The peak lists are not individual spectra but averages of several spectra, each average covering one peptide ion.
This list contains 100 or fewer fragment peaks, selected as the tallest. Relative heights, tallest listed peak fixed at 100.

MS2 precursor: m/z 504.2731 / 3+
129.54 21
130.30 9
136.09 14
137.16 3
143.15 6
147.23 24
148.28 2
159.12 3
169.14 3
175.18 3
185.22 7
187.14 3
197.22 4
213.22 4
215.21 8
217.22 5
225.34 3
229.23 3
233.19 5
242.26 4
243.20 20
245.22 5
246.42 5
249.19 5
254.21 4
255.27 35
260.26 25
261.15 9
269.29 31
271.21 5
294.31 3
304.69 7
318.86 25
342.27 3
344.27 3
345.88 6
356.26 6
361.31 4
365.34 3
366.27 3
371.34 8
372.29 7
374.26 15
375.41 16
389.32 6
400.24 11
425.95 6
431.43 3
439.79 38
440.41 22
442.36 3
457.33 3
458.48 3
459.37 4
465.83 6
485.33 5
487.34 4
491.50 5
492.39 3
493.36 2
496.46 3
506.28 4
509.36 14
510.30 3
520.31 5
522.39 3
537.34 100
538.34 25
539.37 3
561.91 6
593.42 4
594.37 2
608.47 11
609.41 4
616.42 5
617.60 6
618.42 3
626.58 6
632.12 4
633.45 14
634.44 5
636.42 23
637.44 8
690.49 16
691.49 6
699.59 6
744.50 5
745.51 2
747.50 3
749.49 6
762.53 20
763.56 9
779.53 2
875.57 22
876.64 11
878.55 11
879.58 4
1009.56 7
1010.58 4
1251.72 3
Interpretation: NREHVLEMLELK (0.99)
Molecular formula: C65H111N19O20S
Theoretical neutral mass: 1509.7973 Da
Stretches of unproven order: N1-R2
Identified fragments: 537.34 b_4, 439.79 b_7 2+, 269.29 b_4 2+, 538.34 b_4 M+1, 318.86 b_5 2+, 260.26 y_2, 147.23 y_1, 636.42 b_5, 875.57 y_7, 762.53 y_6, 243.20 a_2 or y_2-NH3, 375.41 b_6 2+, 509.36 a_4, 136.09 b_2 2+, 633.45 y_5, 876.64 y_7 M+1, 608.47 a_5, 878.55 b_7, 400.24 b_3, 763.56 y_6 M+1, 371.34 y_3-H2O or y_9 3+, 637.44 b_5 M+1, 1009.56 b_8, 561.91 b_9 2+, 389.32 y_3, 749.49 b_6, 634.44 y_5 M+1, 616.42 y_5-NH3, 520.31 b_4-NH3, 485.33 y_4-NH3, 271.21 b_2, 879.58 b_7 M+1, 242.26 y_2-H2O, 254.21 b_2-NH3, 1010.58 b_8 M+1, 1251.72 b_10

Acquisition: The sample derives from Zea mays. Fragmentation was carried out by HCD. Fragment tolerance: 0.5 m/z.